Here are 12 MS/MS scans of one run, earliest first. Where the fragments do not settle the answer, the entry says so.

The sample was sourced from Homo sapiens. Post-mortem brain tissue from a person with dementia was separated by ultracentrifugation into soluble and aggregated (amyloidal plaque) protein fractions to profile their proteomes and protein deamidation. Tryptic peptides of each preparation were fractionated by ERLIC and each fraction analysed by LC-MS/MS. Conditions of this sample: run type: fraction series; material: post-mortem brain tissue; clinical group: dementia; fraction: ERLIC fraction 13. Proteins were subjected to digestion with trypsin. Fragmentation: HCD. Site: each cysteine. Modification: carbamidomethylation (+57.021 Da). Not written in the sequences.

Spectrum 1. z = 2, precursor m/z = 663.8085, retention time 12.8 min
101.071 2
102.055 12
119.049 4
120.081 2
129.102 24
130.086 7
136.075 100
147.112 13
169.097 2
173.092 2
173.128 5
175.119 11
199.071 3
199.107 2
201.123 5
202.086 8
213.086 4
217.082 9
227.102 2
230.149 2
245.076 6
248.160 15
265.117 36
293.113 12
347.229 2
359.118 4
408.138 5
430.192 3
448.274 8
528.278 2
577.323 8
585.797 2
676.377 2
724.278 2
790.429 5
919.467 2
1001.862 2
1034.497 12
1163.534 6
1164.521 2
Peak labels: y1 +K = 147.112 | y2 +T = 248.160 | y3 +V = 347.229 | y4 +T = 448.274 | y5 +E = 577.323 | y6 +V = 676.377 | y7 +N = 790.429 | y8 +E = 919.467 | y9 +N(deam) = 1034.497 | y10 +E = 1163.534 | b2 +YE = 293.113 | b3 +N(deam) = 408.138 | y1-H2O = 129.102 | y1-NH3 = 130.086 | y2-H2O = 230.149 | a2 = 265.117 | int(TV-CO) = 173.128 | int(TV) = 201.123 | int(EN(deam)-CO) = 217.082 | int(EN(deam)) = 245.076 | int(N(deam)EN) = 359.118 | imm(E) = 102.055 | imm(Y) = 136.075
Plausible peptides:
1. YEN(deam)ENVETVTK: 99%
Chemical formula: C56H87N13O24; Cleavages seen: 10 of 10; Protein match: Keratin-like protein KRT222 (KRT222, Q8N1A0); Taxon: Homo sapiens

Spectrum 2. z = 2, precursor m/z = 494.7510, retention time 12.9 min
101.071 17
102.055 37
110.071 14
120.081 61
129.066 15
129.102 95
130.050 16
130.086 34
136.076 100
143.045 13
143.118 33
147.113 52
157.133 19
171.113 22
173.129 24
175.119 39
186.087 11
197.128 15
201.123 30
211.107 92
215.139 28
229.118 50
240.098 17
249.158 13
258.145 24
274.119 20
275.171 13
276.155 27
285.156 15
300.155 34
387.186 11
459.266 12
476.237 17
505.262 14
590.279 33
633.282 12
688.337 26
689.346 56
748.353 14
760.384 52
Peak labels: y1 +K = 147.113 | y2 +E = 276.155 | y4 +AE = 476.237 | y5 +N = 590.279 | y6 +V = 689.346 | y7 +A = 760.384 | b1 +(ac)-S = 130.050 | b2 +V = 229.118 | b3 +A = 300.155 | y1-H2O = 129.102 | y1-NH3 = 130.086 | y2-H2O = 258.145 | y3-H2O = 387.186 | b2-H2O = 211.107 | a1 = 102.055 | a2 = 201.123 | int(VA-CO) = 143.118 | int(VA) = 171.113 | int(NA) = 186.087 | int(AVN) = 285.156
Plausible peptides:
1. (ac)-SVAVNAEEK: 99%
Chemical formula: C41H69N11O17; Cleavages seen: 7 of 8; Protein match: SH3-containing GRB2-like protein 3-interacting protein 1 (SGIP1, Q9BQI5); Taxon: Homo sapiens

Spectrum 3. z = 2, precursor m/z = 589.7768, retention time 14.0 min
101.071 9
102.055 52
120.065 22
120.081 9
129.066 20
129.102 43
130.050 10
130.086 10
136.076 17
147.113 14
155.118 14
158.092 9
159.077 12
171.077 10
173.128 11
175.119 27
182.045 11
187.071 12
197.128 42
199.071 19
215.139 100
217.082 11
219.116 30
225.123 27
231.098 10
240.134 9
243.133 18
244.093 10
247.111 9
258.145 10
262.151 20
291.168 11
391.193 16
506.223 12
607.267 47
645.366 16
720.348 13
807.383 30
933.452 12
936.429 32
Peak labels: y1 +R = 175.119 | y2 +S = 262.151 | y3 +E = 391.193 | y4 +D = 506.223 | y5 +T = 607.267 | y6 +I = 720.348 | y7 +S = 807.383 | y8 +Q(deam) = 936.429 | b2 +EI = 243.133 | y1-NH3 = 158.092 | b2-H2O = 225.123 | a1 = 102.055 | a2 = 215.139 | int(Q(deam)S-H2O) = 199.071 | int(Q(deam)S) = 217.082
Plausible peptides:
1. EIQ(deam)SITDESR: 90%
Chemical formula: C47H79N13O22; Cleavages seen: 8 of 9; Protein match: Solute carrier family 12 member 5 (SLC12A5, Q9H2X9); Taxon: Homo sapiens

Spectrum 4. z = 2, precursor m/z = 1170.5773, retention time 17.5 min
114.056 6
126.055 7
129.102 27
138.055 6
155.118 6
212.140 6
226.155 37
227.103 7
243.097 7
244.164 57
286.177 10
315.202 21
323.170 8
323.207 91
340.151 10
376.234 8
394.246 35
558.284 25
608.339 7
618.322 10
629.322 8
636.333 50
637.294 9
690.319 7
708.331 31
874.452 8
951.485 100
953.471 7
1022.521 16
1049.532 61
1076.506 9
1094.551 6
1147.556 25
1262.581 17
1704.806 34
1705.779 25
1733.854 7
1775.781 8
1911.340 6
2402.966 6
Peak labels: y2 +PK = 244.164 | y3 +A = 315.202 | y6 +GGE = 558.284 | y7 +A = 629.322 | y11 = 951.485 | y12 +A = 1022.521 | y18 = 1704.806 | y22++ = 1049.532 | b1 +(ac)-A = 114.056 | b2 +E = 243.097 | b3 +P = 340.151 | b6 +PKA = 636.333 | y1-H2O = 129.102 | y2-H2O = 226.155 | b6-H2O = 618.322 | a6 = 608.339 | int(EP) = 227.103 | int(APGP) = 323.170 | int(PPK) = 323.207 | int(PPKA) = 394.246
Plausible peptides:
1. (ac)-AEPPKAPEQEQAAPGPAAGGEAPK: 90%
Chemical formula: C101H158N28O36; Cleavages seen: 10 of 23; Protein match: Brain acid soluble protein 1 (BASP1, P80723); Taxon: Homo sapiens

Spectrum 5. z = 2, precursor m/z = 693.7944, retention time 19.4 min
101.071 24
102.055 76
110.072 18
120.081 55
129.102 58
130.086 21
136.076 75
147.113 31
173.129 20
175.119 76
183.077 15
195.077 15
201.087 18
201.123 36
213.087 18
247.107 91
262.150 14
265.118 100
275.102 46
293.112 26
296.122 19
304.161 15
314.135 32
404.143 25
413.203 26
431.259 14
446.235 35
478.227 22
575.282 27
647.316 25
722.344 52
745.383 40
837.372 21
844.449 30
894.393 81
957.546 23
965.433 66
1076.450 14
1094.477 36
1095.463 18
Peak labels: y1 +R = 175.119 | y2 +E = 304.161 | y4 +AA = 446.235 | y5 +E = 575.282 | y6 +F = 722.344 | y7 +D = 837.372 | y8 +G = 894.393 | y9 +A = 965.433 | y10 +Q(deam) = 1094.477 | b2 +EY = 293.112 | y10-H2O = 1076.450 | b2-H2O = 275.102 | b3-H2O = 404.143 | a1 = 102.055 | a2 = 265.118 | int(Q(deam)A) = 201.087 | imm(F) = 120.081 | imm(Y) = 136.076
Plausible peptides:
1. EYQ(deam)AGDFEAAER: 99%
Chemical formula: C59H83N15O24; Cleavages seen: 9 of 11; Protein match: UDP-N-acetylglucosamine--peptide N-acetylglucosaminyltransferase 110 kDa subunit (OGT, O15294); Taxon: Homo sapiens

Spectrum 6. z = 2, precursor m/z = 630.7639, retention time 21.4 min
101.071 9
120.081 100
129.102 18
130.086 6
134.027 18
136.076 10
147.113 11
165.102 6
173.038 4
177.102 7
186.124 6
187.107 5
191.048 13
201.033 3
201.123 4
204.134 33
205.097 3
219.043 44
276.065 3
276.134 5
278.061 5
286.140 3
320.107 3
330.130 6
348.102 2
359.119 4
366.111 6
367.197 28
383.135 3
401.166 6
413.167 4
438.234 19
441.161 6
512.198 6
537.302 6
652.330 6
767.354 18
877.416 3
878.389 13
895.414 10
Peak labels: y1 +K = 147.113 | y2 +G = 204.134 | y3 +Y = 367.197 | y4 +A = 438.234 | y5 +V = 537.302 | y6 +D = 652.330 | y7 +D = 767.354 | y1-H2O = 129.102 | y1-NH3 = 130.086 | y2-H2O = 186.124 | y2-NH3 = 187.107 | y8-H2O = 878.389 | int(GF-CO) = 177.102 | int(GF) = 205.097 | int(DVA) = 286.140 | int(DDV) = 330.130 | int(DDVA) = 401.166 | imm(F) = 120.081 | imm(Y) = 136.076
Plausible peptides:
1. CGFQ(deam)DDVAYGK: 65%
2. CGFQDDVAYGK at M+1: 35%
Protein match: Unconventional myosin-Id (MYO1D, O94832); Taxon: Homo sapiens

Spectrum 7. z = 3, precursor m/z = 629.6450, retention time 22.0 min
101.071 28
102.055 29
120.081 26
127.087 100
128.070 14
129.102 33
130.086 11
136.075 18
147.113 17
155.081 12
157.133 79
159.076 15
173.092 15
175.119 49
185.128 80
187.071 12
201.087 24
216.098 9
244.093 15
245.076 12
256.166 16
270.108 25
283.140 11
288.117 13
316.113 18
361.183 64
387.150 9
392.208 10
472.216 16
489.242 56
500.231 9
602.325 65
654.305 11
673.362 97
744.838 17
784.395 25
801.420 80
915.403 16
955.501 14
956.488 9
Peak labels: y1 +R = 175.119 | y3 +GE = 361.183 | y4 +Q = 489.242 | y5 +L = 602.325 | y6 +A = 673.362 | y7 +Q = 801.420 | b2 +LA = 185.128 | b3 +A = 256.166 | b5 +ED = 500.231 | b9 = 915.403 | y4-NH3 = 472.216 | y7-NH3 = 784.395 | y7-H2O++ = 392.208 | y8-NH3 = 955.501 | b7-H2O = 654.305 | a2 = 157.133 | int(AT-H2O) = 155.081 | int(DA-CO) = 159.076 | int(AT) = 173.092 | int(DA) = 187.071 | int(AE) = 201.087 | int(TN) = 216.098 | int(NE) = 244.093 | int(ED) = 245.076 | int(DAT-H2O) = 270.108 | int(DAT) = 288.117 | int(AED) = 316.113 | int(AAED) = 387.150 | imm(Q) = 101.071 | imm(E) = 102.055
Plausible peptides:
1. LAAEDATNEK(carb)QALQGER: 99%
Chemical formula: C76H127N25O31; Cleavages seen: 10 of 16; Protein match: Neurofilament light polypeptide (NEFL, P07196); Taxon: Homo sapiens

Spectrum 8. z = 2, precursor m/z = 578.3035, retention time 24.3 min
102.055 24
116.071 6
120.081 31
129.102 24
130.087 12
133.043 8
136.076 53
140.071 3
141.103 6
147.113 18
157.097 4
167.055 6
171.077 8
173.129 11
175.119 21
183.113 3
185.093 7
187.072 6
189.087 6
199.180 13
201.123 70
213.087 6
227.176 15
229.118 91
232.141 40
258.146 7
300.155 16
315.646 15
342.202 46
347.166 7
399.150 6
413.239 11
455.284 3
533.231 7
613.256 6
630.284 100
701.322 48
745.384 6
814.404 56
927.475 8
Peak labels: y1 +R = 175.119 | y2 +G = 232.141 | y3 +D = 347.166 | y5 +GE = 533.231 | y6 +P = 630.284 | y6++ = 315.646 | y7 +A = 701.322 | y8 +L = 814.404 | b2 +N(deam)L = 229.118 | b3 +I = 342.202 | b4 +L = 455.284 | y6-NH3 = 613.256 | a2 = 201.123 | int(GE) = 187.072 | int(LI-CO) = 199.180 | int(LI) = 227.176 | int(PGED) = 399.150 | imm(E) = 102.055
Plausible peptides:
1. N(deam)LILAPGEDGR: 99%
Chemical formula: C49H82N14O18; Cleavages seen: 8 of 10; Protein match: Neurofascin (NFASC, O94856); Taxon: Homo sapiens

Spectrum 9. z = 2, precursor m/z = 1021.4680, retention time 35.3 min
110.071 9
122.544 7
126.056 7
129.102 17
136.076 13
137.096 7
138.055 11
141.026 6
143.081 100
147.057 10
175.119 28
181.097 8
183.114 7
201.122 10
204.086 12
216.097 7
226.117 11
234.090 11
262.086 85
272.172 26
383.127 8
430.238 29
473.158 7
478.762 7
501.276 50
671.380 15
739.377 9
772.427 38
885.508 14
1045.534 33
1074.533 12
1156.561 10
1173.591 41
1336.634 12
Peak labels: y1 +R = 175.119 | y2 +P = 272.172 | y4 +GT = 430.238 | y5 +A = 501.276 | y7 +AV = 671.380 | y8 +T = 772.427 | y9 +L = 885.508 | y10 +C = 1045.534 | y11 +Q = 1173.591 | y12 +Y = 1336.634 | b2 +(carb)-SM = 262.086 | y11-NH3 = 1156.561 | a2 = 234.090 | imm(Y) = 136.076
Plausible peptides:
1. (carb)-SMIDDTYQCLTAVAGTPR: 99%
Chemical formula: C84H136N24O31S2; Cleavages seen: 11 of 17; Protein match: Neurochondrin (NCDN, Q9UBB6); Taxon: Homo sapiens

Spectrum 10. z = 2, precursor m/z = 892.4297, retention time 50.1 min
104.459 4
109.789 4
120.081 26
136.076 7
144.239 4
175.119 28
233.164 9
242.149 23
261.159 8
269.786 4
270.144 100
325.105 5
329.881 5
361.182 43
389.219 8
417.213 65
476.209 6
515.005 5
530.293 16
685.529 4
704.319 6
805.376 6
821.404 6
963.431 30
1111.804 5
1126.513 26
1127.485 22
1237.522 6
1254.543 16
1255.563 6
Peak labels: y1 +R = 175.119 | y3 +GE = 361.182 | y4 +D = 476.209 | y6 +EV = 704.319 | y7 +T = 805.376 | y9 +AS = 963.431 | y10 +Y = 1126.513 | y11 +Q = 1254.543 | b2 +(ac)-NI = 270.144 | b3 +F = 417.213 | b4 +L = 530.293 | b6 +QY = 821.404 | y11-NH3 = 1237.522 | a2 = 242.149 | a3 = 389.219 | int(IF-CO) = 233.164 | int(IF) = 261.159 | imm(F) = 120.081 | imm(Y) = 136.076
Plausible peptides:
1. (ac)-NIFLQYASTEVDGER: 99%
Chemical formula: C78H118N20O28; Cleavages seen: 10 of 14; Protein match: Electrogenic aspartate/glutamate antiporter SLC25A12, mitochondrial (SLC25A12, O75746); Taxon: Homo sapiens

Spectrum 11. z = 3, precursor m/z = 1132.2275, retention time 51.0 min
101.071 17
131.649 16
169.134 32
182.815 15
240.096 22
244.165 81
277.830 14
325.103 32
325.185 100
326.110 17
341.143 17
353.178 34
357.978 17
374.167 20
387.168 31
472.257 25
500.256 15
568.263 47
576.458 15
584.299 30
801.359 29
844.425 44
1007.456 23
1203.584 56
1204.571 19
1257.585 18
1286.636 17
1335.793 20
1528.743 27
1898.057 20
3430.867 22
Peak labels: y2 +PK = 244.165 | y5 +PQD = 584.299 | y7 +PY = 844.425 | y8 +Y = 1007.456 | y10 +PV = 1203.584 | b2 +(pyro)-QQ = 240.096 | b3 +L = 353.178 | b5 +QS = 568.263 | a3 = 325.185 | int(PQD) = 341.143 | int(PFE) = 374.167 | int(PMTG) = 387.168 | imm(Q) = 101.071
Plausible peptides:
1. (pyro)-QQLQSPFEGQEIPMTGIPVQPVYPYPQDPK: 60%
2. another sequence or form: 40%

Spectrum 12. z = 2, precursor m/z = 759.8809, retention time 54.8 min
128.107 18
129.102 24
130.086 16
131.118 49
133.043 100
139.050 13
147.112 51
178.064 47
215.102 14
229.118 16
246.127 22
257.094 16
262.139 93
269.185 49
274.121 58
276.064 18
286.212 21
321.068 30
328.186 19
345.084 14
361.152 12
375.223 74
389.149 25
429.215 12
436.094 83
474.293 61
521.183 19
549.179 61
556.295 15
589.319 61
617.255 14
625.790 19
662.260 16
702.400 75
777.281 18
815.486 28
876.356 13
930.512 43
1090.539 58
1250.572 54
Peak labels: y1 +K = 147.112 | y2 +D = 262.139 | y3 +L = 375.223 | y4 +V = 474.293 | y5 +D = 589.319 | y6 +L = 702.400 | y7 +I = 815.486 | y8 +D = 930.512 | y9 +C = 1090.539 | y10 +C = 1250.572 | y10++ = 625.790 | b2 +(ac)-LI = 269.185 | b3 +C = 429.215 | y1-H2O = 129.102 | y1-NH3 = 130.086 | a1 = 128.107 | int(DV) = 215.102 | int(DI) = 229.118 | int(IC-CO) = 246.127 | int(IC) = 274.121 | int(CD) = 276.064 | int(CC) = 321.068 | int(LDV) = 328.186 | int(CDI) = 389.149 | int(CCD) = 436.094 | int(ICCD) = 549.179 | imm(C(cam)) = 133.043
Plausible peptides:
1. (ac)-LICCDILDVLDK: 99%
Chemical formula: C65H111N15O22S2; Cleavages seen: 10 of 11; Protein match: 14-3-3 protein epsilon (YWHAE, P62258); Taxon: Homo sapiens